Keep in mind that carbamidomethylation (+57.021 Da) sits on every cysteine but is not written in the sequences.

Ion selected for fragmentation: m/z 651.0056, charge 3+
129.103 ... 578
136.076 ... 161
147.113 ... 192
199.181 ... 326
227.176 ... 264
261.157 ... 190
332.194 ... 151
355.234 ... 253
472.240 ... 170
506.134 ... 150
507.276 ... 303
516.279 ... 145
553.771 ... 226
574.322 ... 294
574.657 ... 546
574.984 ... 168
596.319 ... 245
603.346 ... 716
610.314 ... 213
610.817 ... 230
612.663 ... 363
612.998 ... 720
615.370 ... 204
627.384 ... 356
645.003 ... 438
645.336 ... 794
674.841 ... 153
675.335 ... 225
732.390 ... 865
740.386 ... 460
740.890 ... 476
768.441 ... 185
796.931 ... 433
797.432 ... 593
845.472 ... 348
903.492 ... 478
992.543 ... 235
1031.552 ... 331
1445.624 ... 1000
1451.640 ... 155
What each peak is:
ion	m/z
y1 +K	147.113
y2 +N	261.157
y3 +A	332.194
y6 +GTL	603.346
y7 +E	732.390
y8 +I	845.472
y9 +F	992.543
y13++	740.386
y14++ +L	796.931
y15+++ +K	574.322
y16+++ +D	612.663
b4	472.240
b9++	553.771
b10++ +I	610.314
b11++ +E	674.841
y1-H2O	129.103
p-H2O+++	645.003
p-NH3+++	645.336
y15+++ iso1	574.657
b10++ iso1	610.817
y16+++ iso1	612.998
y13++ iso1	740.890
y14++ iso1	797.432
Putative peptide: DDKLTEKEFIEGTLANK (99%)
PTMs: none
Calculated mass: 1949.9946 Da
Cleavages seen: 11 of 16
Protein's organism: Homo sapiens
Measured neutral mass: 1949.995 Da

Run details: Sample: Homo sapiens. Fragmentation by HCD.